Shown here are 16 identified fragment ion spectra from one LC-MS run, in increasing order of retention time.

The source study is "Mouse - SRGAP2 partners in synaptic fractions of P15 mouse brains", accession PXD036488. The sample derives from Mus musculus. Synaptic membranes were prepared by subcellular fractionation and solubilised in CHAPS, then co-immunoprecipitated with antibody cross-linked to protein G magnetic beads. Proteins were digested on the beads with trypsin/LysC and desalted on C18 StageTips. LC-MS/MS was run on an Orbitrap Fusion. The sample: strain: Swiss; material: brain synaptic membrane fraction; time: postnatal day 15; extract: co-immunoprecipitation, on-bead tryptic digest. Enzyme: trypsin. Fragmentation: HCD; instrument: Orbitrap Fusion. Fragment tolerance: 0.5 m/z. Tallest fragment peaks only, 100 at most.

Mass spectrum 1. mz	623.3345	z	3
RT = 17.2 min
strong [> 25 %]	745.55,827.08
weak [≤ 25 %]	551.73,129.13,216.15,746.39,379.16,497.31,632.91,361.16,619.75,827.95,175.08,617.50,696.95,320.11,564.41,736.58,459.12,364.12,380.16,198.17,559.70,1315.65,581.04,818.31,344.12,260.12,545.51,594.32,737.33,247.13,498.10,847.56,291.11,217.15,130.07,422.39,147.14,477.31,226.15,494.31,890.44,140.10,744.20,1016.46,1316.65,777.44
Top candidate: SKYPQHALALRGQQDR, probability 0.90
Mods: none; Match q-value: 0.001; Order not shown by the fragments: A7-D15
Fragment matches: y13++ 745.55 | y14++ 827.08 | y14+++ 551.73 | b2 216.15 | b3 379.16 | y13+++ 497.31 | y11++ 632.91 | b3-H2O 361.16 | y1 175.08 | precursor-H2O+++ 617.50 | y12++ 696.95 | y10++ 564.41 | y13-H2O++ 736.58 | b2-H2O 198.17 | y15+++ 594.32

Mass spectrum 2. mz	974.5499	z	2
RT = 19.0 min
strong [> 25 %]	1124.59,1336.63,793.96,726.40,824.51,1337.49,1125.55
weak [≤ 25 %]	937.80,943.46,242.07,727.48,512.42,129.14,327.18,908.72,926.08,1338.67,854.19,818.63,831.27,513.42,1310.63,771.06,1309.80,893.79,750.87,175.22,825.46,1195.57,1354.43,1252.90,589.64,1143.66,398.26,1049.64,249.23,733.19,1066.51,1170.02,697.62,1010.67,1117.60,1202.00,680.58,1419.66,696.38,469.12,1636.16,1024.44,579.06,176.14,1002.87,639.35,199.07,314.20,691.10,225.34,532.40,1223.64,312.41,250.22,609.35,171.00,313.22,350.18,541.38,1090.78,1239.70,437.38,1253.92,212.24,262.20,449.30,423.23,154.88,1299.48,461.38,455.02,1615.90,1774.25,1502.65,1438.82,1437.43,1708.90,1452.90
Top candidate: AVAAPTKGKPPVPNSTVSAR, probability 0.99
Mods: none; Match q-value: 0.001; Order not shown by the fragments: A1-V2, P5-K7, P10-V12, P13-V17, S18-A19
Fragment matches: y11 1124.59 | b9 824.51 | y11 iso1 1125.55 | b3 242.07 | y17++ 854.19 | y16++ 818.63 | y8 831.27 | b14-H2O 1310.63 | y13 1309.80 | y1 175.22 | b9 iso1 825.46 | y12 1252.90 | b12 1117.60 | y14-H2O 1419.66 | b8 696.38 | b7 639.35 | b2 171.00 | y12 iso1 1253.92 | b17 1615.90

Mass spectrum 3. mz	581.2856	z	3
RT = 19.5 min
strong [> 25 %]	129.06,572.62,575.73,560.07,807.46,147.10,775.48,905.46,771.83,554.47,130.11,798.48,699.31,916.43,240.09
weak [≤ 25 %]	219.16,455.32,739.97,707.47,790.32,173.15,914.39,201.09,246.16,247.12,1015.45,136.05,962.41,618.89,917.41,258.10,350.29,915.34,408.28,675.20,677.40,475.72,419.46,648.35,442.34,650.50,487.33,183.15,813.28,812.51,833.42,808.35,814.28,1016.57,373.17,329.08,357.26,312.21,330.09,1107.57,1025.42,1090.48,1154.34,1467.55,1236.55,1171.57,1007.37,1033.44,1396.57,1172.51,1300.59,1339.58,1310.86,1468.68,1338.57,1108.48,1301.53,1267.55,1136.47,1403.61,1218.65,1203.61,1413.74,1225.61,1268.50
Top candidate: KAEIEM(ox)DYSRNLEK, probability 0.99
Mods: oxidation on M6; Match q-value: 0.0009; Order not shown by the fragments: M6-D7, Y8-N11, L12-E13
Fragment matches: y1-H2O 129.06 | y13++ 807.46 | y1 147.10 | y12++ 771.83 | b13++ or y13-H2O++ 798.48 | y7++ 455.32 | y11++ 707.47 | imm(Y) 136.05 | y2-H2O 258.10 | b11++ 677.40 | b4 442.34 | b2-NH3 183.15 | b7 833.42 | b3 329.08 | b3-NH3 312.21 | y9 1171.57 | y11-NH3 1396.57 | y9 iso1 1172.51 | y10 1300.59 | y10 iso1 1301.53 | y11 1413.74

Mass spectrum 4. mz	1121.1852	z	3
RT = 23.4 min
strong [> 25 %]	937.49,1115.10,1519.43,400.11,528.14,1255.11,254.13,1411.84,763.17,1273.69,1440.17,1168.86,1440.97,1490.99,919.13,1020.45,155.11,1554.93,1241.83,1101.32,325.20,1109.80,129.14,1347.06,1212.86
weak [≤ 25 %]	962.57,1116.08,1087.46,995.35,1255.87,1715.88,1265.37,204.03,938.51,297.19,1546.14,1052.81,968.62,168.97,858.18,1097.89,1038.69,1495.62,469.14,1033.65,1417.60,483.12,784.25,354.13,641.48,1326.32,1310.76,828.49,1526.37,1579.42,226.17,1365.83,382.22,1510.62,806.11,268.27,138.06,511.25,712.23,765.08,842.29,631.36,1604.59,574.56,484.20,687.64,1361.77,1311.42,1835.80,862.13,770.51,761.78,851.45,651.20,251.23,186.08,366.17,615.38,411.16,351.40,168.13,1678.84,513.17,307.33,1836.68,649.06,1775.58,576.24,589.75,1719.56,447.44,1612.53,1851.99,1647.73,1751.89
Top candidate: GPVAGTGEDSESSSKEESDSEEETPAQIKPVGK, probability 0.99
Mods: none; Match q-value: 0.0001; Order not shown by the fragments: G1-P2, S10-S12, S13-E16, S18-E21, P25-Q27, P30-V31, G32-K33
Fragment matches: y9 937.49 | precursor-H2O+++ 1115.10 | y29++ 1519.43 | y4 400.11 | y5 528.14 | b3 254.13 | y26++ 1411.84 | y27++ 1440.17 | y28++ 1490.99 | b2 155.11 | y30++ 1554.93 | b4 325.20 | y1-H2O 129.14 | y25++ 1347.06 | b24++ 1212.86 | b12 1087.46 | y2 204.03 | y9 iso1 938.51 | y16++ 858.18 | b22++ 1097.89 | y10 1038.69 | y14-NH3 1495.62 | b21++ 1033.65 | b28++ 1417.60 | b6 483.12 | b9 784.25 | a5 354.13 | y6 641.48 | a3 226.17 | b5 or y4-H2O 382.22 | y5-NH3 511.25 | y31++ 1604.59 | b8-H2O 651.20 | y2-H2O 186.08 | y17+++ 615.38 | y12++ 649.06 | b17 1647.73

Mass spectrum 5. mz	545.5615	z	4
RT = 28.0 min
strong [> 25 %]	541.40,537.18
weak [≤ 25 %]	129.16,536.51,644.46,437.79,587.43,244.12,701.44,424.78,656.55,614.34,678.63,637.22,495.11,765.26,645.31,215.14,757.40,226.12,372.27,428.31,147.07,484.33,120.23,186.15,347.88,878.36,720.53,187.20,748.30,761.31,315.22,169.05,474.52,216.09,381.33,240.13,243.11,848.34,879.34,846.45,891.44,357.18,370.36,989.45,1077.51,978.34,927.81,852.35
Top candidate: QQKEIIEHGIELFNKKPK, probability 0.90
Mods: none; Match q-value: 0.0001; Order not shown by the fragments: Q1-I6, E7-H8, G9-L12, N14-K15
Fragment matches: precursor-H2O++++ 541.40 | y1-H2O or b2++ 129.16 | b11-H2O++ 644.46 | y11+++ or y7++ 437.79 | y10++ 587.43 | y2 244.12 | y5 614.34 | y2-H2O 226.12 | y3 372.27 | y1 147.07 | y12++ 720.53 | y6 761.31 | y6++ 381.33 | b2-NH3 240.13 | a3 357.18

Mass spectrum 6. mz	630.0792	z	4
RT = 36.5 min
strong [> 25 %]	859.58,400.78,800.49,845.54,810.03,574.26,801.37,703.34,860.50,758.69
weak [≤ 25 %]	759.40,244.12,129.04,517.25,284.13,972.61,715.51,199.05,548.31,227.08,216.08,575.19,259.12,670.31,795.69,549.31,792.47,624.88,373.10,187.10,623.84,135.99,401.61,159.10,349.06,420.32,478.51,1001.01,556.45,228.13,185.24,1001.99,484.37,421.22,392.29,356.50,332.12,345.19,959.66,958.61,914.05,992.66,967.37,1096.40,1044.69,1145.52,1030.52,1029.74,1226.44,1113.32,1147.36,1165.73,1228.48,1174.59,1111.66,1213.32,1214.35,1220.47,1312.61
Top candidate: GWELPGGRPRQPVSTVPEGPASSR, probability 0.90
Mods: none; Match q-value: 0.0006; Order not shown by the fragments: G1-W2, L4-S14, S22-R24
Fragment matches: b16++ 859.58 | y8++ 400.78 | y8 800.49 | b15++ 810.03 | y6 574.26 | y8 iso1 801.37 | y7 703.34 | b14++ 759.40 | b2 244.12 | y5 517.25 | b18++ 972.61 | a2 216.08 | y6 iso1 575.19 | y5++ 259.12 | b3 373.10 | b3++ 187.10 | imm(W) 159.10 | y3 349.06 | y4 420.32 | b19++ 1001.01 | y3-NH3 332.12 | a3 345.19

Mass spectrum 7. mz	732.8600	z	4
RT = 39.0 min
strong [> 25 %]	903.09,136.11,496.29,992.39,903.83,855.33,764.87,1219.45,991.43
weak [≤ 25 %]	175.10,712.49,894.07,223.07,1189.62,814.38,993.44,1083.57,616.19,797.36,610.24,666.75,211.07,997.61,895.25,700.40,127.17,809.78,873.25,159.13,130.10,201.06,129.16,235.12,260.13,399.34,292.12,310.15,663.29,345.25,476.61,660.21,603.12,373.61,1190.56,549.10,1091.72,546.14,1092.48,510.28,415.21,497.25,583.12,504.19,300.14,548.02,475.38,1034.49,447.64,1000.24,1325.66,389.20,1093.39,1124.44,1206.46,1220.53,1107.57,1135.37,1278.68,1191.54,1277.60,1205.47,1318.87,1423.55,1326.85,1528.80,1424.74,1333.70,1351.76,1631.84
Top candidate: YSPNNGLSYQPNGLPHPTPPPPQHYR, probability 0.99
Mods: none; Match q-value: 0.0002; Order not shown by the fragments: Y1-L7, S8-Q10, P11-L14, P15-H16, P17-T18, P22-Y25
Fragment matches: y16++ 903.09 | imm(Y) 136.11 | y8++ 496.29 | y8 991.43 | y1 175.10 | y12++ 712.49 | a2 223.07 | y10 1189.62 | b6-NH3 616.19 | y6 797.36 | y5 700.40 | y6++ 399.34 | b7++ 373.61 | y10 iso1 1190.56 | y7++ 447.64 | b10 1124.44

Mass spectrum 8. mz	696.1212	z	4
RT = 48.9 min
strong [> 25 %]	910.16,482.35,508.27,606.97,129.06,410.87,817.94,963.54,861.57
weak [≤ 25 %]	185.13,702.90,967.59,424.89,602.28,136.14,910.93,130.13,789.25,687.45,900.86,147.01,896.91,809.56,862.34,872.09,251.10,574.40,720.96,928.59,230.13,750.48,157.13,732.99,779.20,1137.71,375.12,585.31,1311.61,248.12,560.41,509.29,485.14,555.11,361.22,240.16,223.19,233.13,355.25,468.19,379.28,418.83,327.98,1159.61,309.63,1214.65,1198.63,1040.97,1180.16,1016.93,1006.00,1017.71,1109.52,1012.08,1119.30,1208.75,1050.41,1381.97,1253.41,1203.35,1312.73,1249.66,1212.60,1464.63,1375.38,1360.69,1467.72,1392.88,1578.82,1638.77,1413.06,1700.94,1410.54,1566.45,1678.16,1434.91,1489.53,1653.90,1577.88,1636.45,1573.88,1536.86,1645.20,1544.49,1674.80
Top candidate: HIQKELVDPSGLSEEQLKEIPYTK, probability 0.99
Mods: none; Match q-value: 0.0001; Order not shown by the fragments: H1-I2, K4-L6, Q16-K18, E19-I20
Fragment matches: y16++ 910.16 | b8++ 482.35 | y4 508.27 | y16+++ 606.97 | y1-H2O 129.06 | y3 410.87 | y14++ 817.94 | b8 963.54 | y15++ 861.57 | b13++ 702.90 | y17++ 967.59 | b7++ 424.89 | imm(Y) 136.14 | y13++ 789.25 | y1 147.01 | b2 251.10 | b10++ 574.40 | y2-H2O 230.13 | y6 750.48 | y12++ 732.99 | b20++ 1137.71 | b6++ 375.12 | y2 248.12 | y9++ 560.41 | y4 iso1 509.29 | b15+++ 555.11 | b3-H2O 361.22 | a2 223.19 | b2-H2O 233.13 | b3 379.28 | y12 1464.63 | y11-NH3 1360.69 | y13 1577.88

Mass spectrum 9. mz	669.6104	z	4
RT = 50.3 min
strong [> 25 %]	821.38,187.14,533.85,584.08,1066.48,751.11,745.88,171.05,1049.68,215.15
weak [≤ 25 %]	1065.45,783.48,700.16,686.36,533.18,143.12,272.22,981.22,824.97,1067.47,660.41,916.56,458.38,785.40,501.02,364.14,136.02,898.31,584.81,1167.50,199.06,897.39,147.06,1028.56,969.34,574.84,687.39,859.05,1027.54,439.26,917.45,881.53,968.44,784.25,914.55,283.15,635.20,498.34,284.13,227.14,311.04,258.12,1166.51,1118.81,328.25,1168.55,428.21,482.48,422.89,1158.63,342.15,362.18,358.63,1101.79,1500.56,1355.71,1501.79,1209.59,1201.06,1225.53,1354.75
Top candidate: TIIIHHEAIFPSPRELEGPVYEK, probability 0.99
Mods: none; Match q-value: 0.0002; Order not shown by the fragments: P11-L16, E17-G18, P19-V20, Y21-E22
Fragment matches: y7 821.38 | a2 187.14 | y13++ 751.11 | y19+++ 745.88 | y18++ 1049.68 | b2 215.15 | y20+++ 783.48 | y18+++ 700.16 | y17++ 981.22 | y16++ or y8-H2O 916.56 | b8++ 458.38 | y13+++ 501.02 | imm(Y) 136.02 | b8-H2O 897.39 | y1 147.06 | b9 1028.56 | y22+++ 859.05 | y3 439.26 | y5 635.20 | y2-H2O 258.12 | b3 328.25 | b7++ 422.89

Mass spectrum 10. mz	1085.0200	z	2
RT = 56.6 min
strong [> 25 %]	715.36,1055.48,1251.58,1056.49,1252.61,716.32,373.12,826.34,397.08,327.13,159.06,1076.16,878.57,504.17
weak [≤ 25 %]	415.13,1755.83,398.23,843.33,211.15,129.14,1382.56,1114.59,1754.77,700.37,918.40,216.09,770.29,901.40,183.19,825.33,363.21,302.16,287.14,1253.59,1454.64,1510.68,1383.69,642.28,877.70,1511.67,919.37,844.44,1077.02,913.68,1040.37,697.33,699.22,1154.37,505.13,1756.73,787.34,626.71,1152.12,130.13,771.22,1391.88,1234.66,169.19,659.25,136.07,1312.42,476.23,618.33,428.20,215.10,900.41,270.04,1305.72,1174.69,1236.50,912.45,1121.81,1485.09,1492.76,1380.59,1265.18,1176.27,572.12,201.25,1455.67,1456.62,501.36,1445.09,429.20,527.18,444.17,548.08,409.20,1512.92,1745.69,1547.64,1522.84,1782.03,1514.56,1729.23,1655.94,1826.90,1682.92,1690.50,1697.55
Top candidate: QSGAAPFGAMPVPDQPPSASEK, probability 0.98
Mods: none; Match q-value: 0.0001; Order not shown by the fragments: Q1-S2, G3-A4, P6-F7, G8-A9, P11-V12, P13-D14, P17-A19, S20-K22
Fragment matches: y7 715.36 | y10 1055.48 | y12 1251.58 | y10 iso1 1056.49 | y12 iso1 1252.61 | y8-NH3 826.34 | b5-H2O 397.08 | b4-NH3 327.13 | precursor-H2O++ 1076.16 | y5-NH3 504.17 | b5 415.13 | y17 iso1 1755.83 | y8 843.33 | y1-H2O 129.14 | y13 1382.56 | b12 1114.59 | y17 1754.77 | b10 918.40 | b2 216.09 | b9-NH3 770.29 | b10-NH3 901.40 | y3 363.21 | b15 1454.64 | y15 1510.68 | y13 iso1 1383.69 | b7-NH3 642.28 | y15 iso1 1511.67 | b10 iso1 919.37 | y8 iso1 844.44 | y18++ 913.68 | y7-H2O 697.33 | b8-NH3 699.22 | y5-NH3 iso1 505.13 | b9 787.34 | b9-NH3 iso1 771.22 | b7 659.25 | y6 618.33 | b10-H2O 900.41 | b15 iso1 1455.67

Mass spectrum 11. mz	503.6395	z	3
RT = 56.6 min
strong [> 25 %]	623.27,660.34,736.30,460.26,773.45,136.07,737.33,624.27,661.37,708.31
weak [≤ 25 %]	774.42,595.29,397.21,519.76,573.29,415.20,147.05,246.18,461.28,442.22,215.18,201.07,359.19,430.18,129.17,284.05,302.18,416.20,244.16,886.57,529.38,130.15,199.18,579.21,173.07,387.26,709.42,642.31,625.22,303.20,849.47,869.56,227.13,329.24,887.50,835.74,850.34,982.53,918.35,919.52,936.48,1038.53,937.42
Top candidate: RTTTYLISLTLVK, probability 0.99
Mods: none; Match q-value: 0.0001; Order not shown by the fragments: R1-Y5, T10-L11
Fragment matches: b5 623.27 | y6 660.34 | b6 736.30 | y4 460.26 | y7 773.45 | imm(Y) 136.07 | b6 iso1 737.33 | b5 iso1 624.27 | y6 iso1 661.37 | y7 iso1 774.42 | a5 595.29 | y5 573.29 | y1 147.05 | y2 246.18 | y4 iso1 461.28 | b4-H2O or y4-H2O 442.22 | y3 or b3 359.19 | y8 886.57 | y7++ 387.26 | y6-H2O 642.31 | b7 849.47 | y8-NH3 869.56 | y8 iso1 887.50 | b7 iso1 850.34 | b8 936.48 | b8 iso1 937.42

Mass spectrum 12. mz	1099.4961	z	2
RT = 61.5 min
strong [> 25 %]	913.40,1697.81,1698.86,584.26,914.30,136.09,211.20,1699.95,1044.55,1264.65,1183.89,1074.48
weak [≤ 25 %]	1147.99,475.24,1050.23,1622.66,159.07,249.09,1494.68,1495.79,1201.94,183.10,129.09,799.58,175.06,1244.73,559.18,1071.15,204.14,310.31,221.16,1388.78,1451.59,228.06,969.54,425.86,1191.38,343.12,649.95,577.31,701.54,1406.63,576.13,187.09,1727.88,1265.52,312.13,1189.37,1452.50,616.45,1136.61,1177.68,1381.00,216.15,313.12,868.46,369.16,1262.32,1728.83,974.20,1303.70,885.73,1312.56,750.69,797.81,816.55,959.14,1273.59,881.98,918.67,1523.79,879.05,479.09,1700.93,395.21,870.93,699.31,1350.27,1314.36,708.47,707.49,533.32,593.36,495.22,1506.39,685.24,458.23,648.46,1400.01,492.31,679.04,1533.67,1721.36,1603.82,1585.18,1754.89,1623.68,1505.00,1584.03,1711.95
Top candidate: SSSSNLGADDGYMPMTPGAALR, probability 0.99
Mods: none; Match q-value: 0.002; Order not shown by the fragments: S1-N5, G7-A8, G11-Y12, P17-R22
Fragment matches: y9 913.40 | y6 584.26 | y9 iso1 914.30 | imm(Y) 136.09 | y10 1044.55 | y12 1264.65 | y16 1622.66 | y14 1494.68 | y14 iso1 1495.79 | b2 or y1 175.06 | b6-NH3 559.18 | b6 576.13 | y12 iso1 1265.52 | y17++ 868.46 | y8 816.55 | y7 685.24 | y16 iso1 1623.68

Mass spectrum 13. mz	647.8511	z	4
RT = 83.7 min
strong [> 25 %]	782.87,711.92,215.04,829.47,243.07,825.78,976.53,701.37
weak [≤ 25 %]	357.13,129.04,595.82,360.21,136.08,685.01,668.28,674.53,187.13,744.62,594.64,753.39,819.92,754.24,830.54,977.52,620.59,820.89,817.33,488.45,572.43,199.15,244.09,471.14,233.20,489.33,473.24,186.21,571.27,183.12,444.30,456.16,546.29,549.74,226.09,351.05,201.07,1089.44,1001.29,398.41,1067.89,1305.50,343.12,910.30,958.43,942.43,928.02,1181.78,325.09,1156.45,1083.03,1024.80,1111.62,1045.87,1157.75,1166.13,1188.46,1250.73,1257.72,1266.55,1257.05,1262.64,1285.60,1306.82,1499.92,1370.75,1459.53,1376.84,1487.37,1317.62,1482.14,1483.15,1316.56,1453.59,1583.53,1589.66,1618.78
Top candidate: LENVLNRASNTADTLFQEVLGRK, probability 0.98
Mods: none; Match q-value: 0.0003; Order not shown by the fragments: L5-N10, T11-D13, T14-L15, G21-K23
Fragment matches: y21+++ 782.87 | y19+++ 711.92 | a2 215.04 | y7 829.47 | b2 243.07 | y22+++ 825.78 | y8 976.53 | y6 701.37 | b3 357.13 | y1-H2O 129.04 | y10++ 595.82 | y3 360.21 | y7 iso1 830.54 | y8 iso1 977.52 | y5 572.43 | y4 473.24 | b4 456.16 | b2-NH3 226.09 | y3-NH3 343.12 | y8-H2O 958.43 | b10 1111.62 | b12-NH3 1266.55

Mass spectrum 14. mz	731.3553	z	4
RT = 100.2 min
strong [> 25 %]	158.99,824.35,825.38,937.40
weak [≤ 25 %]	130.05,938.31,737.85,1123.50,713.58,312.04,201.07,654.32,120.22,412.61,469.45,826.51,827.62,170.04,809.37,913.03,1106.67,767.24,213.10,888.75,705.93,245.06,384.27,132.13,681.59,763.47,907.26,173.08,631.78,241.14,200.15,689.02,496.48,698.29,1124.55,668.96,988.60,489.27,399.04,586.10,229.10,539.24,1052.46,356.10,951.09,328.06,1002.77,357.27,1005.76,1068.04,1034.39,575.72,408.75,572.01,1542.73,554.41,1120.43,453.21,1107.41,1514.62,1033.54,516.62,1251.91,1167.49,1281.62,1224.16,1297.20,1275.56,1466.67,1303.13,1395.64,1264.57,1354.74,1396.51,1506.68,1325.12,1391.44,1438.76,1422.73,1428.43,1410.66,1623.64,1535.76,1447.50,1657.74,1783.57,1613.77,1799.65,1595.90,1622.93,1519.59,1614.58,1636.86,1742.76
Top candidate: WADYRVGFGNLEDEFWLGLDNIHR, probability 0.98
Mods: none; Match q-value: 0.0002; Order not shown by the fragments: A2-D3, Y4-G9, N10-E12, D13-F15, H23-R24
Fragment matches: imm(W) 158.99 | y7 824.35 | y7 iso1 825.38 | y8 937.40 | y8 iso1 938.31 | y9 1123.50 | y2 312.04 | y5 654.32 | y7++ 412.61 | y8++ 469.45 | y23+++ 913.03 | y6 767.24 | y3++ 213.10 | y6++ 384.27 | y9 iso1 1124.55 | y4 539.24 | b9 1052.46 | b9-H2O 1034.39 | y12 1514.62 | b22-H2O++ 1297.20 | y21++ 1275.56 | b15 1799.65

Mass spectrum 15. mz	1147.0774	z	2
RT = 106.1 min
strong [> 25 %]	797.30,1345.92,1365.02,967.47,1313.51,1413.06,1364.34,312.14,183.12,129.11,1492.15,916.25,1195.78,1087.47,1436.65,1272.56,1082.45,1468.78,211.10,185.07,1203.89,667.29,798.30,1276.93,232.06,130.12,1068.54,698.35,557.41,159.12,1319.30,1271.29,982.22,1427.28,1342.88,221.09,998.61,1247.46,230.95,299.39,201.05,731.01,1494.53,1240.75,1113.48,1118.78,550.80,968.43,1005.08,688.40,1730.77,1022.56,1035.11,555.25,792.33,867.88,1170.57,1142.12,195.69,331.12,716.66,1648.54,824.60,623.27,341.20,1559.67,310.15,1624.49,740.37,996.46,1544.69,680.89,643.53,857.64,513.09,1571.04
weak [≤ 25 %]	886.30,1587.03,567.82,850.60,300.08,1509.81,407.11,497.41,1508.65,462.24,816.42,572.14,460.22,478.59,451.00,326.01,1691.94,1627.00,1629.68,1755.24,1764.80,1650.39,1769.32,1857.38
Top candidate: LASDSQFSDFLDGLGPAQLVGR, probability 0.90
Mods: none; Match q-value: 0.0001; Order not shown by the fragments: L1-A2, S3-Q6, S8-F10, G13-L14, P16-A17, Q18-L19, G21-R22
Fragment matches: y8 797.30 | y10 967.47 | y12 1195.78 | y11 1082.45 | b2 185.07 | y8 iso1 798.30 | y2 232.06 | y10 iso1 968.43 | y5-NH3 555.25 | y3 331.12 | y7 740.37 | y15 1544.69 | y5 572.14 | y16 1691.94

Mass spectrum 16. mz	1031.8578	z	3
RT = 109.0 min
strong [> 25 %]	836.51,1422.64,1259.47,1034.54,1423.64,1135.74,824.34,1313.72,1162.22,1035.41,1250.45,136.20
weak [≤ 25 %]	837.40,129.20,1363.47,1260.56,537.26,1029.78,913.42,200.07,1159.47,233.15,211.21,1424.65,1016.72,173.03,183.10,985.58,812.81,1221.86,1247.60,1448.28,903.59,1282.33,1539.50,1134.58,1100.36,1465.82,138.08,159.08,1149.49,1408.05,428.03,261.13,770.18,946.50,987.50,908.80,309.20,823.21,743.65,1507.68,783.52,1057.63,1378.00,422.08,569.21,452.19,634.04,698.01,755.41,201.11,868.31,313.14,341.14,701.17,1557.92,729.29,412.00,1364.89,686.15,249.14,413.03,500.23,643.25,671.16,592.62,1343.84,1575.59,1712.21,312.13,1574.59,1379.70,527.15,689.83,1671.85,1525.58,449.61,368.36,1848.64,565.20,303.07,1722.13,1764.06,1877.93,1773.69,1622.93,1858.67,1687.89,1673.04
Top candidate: FLDEERLLQDYPPNLDTPLPYLEFR, probability 0.99
Mods: none; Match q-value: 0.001; Order not shown by the fragments: F1-L2, D3-E5, R6-L7, L8-D10, P13-N14, D16-T17, P18-L19, P20-R25
Fragment matches: y14++ 836.51 | b11 1422.64 | b10 1259.47 | y8 1034.54 | b11 iso1 1423.64 | b19++ or y9 1135.74 | y6 824.34 | y8 iso1 1035.41 | y10 1250.45 | imm(Y) 136.20 | y11 1363.47 | b10 iso1 1260.56 | b15-H2O++ 913.42 | a2 233.15 | b7 903.59 | b2 261.13 | b7++ 452.19 | b5 634.04 | y13 iso1 1575.59 | y13 1574.59 | y14 1671.85 | y14 iso1 1673.04